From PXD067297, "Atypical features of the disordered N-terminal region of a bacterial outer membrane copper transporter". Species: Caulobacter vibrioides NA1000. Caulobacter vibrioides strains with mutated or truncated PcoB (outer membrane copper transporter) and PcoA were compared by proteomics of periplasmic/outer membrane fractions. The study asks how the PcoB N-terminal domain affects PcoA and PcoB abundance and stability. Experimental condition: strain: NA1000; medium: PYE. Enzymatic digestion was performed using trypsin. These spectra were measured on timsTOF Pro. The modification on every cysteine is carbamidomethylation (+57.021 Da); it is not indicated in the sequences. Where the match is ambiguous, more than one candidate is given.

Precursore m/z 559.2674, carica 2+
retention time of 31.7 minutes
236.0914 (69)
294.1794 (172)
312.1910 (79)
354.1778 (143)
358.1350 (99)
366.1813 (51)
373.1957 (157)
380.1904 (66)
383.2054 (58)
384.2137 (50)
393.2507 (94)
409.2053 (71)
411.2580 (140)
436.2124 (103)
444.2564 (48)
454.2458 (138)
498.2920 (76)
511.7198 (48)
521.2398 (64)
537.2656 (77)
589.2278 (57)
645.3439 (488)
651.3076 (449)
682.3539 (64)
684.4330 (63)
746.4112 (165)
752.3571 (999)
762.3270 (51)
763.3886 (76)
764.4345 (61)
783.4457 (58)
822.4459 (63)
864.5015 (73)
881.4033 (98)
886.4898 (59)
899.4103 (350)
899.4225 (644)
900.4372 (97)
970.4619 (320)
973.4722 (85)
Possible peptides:
  FAFTNQDFK, 0.99
Molecular formula: C53H72N12O15; Theoretical neutral mass: 1116.5240 Da; Share of listed intensity explained: 49%; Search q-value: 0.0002
Assigned peaks: 294.1794 y2, 409.2053 y3, 537.2656 y4, 651.3076 y5, 752.3571 y6, 899.4225 y7, 970.4619 y8, 366.1813 b3, 881.4033 y7-H2O, 358.1350 int. NQD